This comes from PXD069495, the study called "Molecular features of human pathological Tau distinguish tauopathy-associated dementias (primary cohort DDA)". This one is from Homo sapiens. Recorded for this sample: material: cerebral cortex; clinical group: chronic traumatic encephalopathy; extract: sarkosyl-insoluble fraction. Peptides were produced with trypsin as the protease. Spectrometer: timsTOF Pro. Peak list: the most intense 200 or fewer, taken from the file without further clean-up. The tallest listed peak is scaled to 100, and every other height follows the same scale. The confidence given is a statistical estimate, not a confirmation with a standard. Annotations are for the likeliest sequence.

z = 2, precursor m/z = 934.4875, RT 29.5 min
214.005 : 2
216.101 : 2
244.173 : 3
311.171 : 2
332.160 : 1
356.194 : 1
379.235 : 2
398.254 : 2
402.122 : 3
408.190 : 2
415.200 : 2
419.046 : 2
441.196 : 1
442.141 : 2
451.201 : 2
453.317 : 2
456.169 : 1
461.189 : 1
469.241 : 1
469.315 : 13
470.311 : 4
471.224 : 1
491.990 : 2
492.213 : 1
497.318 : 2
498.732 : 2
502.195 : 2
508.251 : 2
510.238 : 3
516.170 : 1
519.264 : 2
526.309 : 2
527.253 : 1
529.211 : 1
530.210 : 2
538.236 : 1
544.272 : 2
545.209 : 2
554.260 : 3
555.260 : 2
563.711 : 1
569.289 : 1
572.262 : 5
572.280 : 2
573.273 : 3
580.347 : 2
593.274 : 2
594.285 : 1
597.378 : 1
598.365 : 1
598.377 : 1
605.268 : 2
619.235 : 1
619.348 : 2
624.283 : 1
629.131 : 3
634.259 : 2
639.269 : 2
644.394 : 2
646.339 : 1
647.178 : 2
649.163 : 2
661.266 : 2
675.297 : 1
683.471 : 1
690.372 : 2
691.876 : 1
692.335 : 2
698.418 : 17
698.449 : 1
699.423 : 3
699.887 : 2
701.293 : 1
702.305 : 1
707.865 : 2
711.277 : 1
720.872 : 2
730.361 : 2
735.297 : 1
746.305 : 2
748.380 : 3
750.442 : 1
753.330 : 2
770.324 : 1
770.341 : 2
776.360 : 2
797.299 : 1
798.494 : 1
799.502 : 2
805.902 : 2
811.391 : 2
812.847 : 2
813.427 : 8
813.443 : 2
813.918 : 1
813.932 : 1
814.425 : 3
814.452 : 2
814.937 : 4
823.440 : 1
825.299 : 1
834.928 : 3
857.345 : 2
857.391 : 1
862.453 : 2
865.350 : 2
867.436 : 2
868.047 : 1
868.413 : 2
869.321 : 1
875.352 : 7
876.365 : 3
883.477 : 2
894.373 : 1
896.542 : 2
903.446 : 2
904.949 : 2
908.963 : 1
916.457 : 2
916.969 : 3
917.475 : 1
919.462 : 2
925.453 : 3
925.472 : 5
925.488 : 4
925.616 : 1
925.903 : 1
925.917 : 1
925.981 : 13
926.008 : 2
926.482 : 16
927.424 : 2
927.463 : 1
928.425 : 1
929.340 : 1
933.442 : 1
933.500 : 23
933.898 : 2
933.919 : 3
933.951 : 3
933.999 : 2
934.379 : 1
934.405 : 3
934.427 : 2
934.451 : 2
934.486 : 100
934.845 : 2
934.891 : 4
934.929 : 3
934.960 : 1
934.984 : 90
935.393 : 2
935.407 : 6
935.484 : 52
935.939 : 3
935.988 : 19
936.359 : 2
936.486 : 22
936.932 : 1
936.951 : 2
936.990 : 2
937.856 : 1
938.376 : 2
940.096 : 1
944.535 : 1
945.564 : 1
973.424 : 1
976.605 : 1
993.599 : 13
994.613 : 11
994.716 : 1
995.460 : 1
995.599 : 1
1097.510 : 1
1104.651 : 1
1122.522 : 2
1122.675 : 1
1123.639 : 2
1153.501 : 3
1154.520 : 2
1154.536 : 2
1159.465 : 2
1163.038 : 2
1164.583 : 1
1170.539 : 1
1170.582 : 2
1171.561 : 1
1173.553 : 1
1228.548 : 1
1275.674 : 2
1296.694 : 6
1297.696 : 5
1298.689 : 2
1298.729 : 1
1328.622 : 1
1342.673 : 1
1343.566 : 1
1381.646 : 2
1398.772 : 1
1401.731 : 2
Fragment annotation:
* 698.418 = y(6)
* 926.482 = p-NH3++ iso1
* 469.315 = y(4)
* 925.981 = p-NH3++
* 993.599 = y(9)
* 813.427 = y(14)++
* 875.352 = b(7)
* 1296.694 = y(11)
* 925.472 = p-H2O++
* 1297.696 = y(11) iso1
* 572.262 = b(5)
* 699.423 = y(6) iso1
* 1153.501 = b(10)-NH3
* 554.260 = b(5)-H2O
* 857.345 = b(7)-H2O
* 544.272 = a(5)
* 497.318 = y(9)++
* 580.347 = y(5)-NH3
* 502.195 = internal TC(pam)EP
* 746.305 = b(6)
* 1298.689 = y(11) iso2
* 555.260 = b(5)-H2O iso1
* 690.372 = y(12)-H2O++
* 896.542 = y(8)
* 1381.646 = b(12)-H2O
* 813.932 = y(14)++ iso1
* 1104.651 = y(10)-H2O
* 471.224 = b(4)
* 597.378 = y(5)
* 1170.539 = b(10)
Candidate: ELNNTC(pam)EPVVTQPKPK
Confidence in the match: 90%
Alternatives: none close
Modifications: propionamide on C6 | Precursor mass error: +5.1 ppm | Intensity explained: 19% | Bond coverage: 9 of 15 | Protein: Heat shock protein 105 kDa (HSPH1, Q92598) | Residues: 791-806 | Organism: Homo sapiens | Observed mass: 1866.960 Da